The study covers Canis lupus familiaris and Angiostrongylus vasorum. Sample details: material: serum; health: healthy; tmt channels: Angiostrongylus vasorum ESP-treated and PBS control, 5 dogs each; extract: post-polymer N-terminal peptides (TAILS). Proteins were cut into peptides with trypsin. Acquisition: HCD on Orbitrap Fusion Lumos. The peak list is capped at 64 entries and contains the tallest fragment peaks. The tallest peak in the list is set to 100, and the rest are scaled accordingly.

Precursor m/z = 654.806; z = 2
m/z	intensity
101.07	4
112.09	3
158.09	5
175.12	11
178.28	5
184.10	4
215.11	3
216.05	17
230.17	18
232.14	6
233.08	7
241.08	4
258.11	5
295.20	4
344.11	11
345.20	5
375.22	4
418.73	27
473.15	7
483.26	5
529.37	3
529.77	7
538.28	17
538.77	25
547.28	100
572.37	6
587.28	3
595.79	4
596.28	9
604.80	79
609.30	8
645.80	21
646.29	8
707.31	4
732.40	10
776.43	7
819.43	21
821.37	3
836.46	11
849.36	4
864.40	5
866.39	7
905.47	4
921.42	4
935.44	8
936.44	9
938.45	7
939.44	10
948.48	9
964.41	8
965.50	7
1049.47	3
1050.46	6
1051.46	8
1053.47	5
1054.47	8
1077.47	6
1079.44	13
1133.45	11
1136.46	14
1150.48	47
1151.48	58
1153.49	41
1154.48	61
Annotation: 175.12 = y1 +R, 232.14 = y2 +G, 707.31 = y5 +SC[+57.0215]K[+100.0160], 964.41 = y7 +QE, 345.20 = b1 +[+229.1629]-D, 849.36 = b5, 1077.47 = b6 +K[+100.0160], 158.09 = y1-NH3, 215.11 = y2-NH3, 821.37 = a5, 1049.47 = a6, 645.80 = precursor-H2O²⁺, 646.29 = precursor-NH3²⁺, 101.07 = imm. Q, 112.09 = imm. R-NH3, 230.17 = cleaved tag
ID: [+229.1629]-DQESC[+57.0215]K[+100.0160]GR (about even, 40%)
Measured neutral mass: 1307.597 Da